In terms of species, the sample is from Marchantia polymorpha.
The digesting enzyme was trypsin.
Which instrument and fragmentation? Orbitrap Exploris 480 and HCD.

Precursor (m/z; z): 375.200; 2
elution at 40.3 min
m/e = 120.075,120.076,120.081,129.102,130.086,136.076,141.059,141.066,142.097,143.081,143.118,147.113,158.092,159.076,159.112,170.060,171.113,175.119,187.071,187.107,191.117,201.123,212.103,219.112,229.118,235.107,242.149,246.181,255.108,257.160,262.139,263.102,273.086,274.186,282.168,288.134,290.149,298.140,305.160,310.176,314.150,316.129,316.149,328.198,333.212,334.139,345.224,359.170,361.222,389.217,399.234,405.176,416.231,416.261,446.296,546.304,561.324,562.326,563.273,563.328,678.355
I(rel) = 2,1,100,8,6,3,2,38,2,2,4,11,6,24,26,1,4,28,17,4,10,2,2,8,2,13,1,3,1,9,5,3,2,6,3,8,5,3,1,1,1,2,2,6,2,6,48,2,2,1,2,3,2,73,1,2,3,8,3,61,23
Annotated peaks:
120.081 immonium F
416.261 y(4)
563.328 y(5)
345.224 y(3)
175.119 y(1)
159.076 a(2)
678.355 y(6)
187.071 b(2)
235.107 DF-28 internal
191.117 FA-28 internal
257.160 y(2)-17
219.112 FA internal
158.092 y(1)-17
334.139 b(3)
328.198 y(3)-17
274.186 y(2)
290.149 FAA internal
143.118 AV-28 internal
171.113 AV internal
282.168 y(5)^2+
263.102 DF internal
405.176 b(4)
399.234 y(4)-17
546.304 y(5)-17
316.129 b(3)-18
143.081 AA internal
389.217 FAAV internal
242.149 AAV internal
Candidate peptides:
1) ADFAAVR | very high
Modified residues: none
Theoretical neutral mass: 748.3868 Da
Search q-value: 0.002
Termini: one end was not made by the enzyme
Residues whose order the peaks leave open: none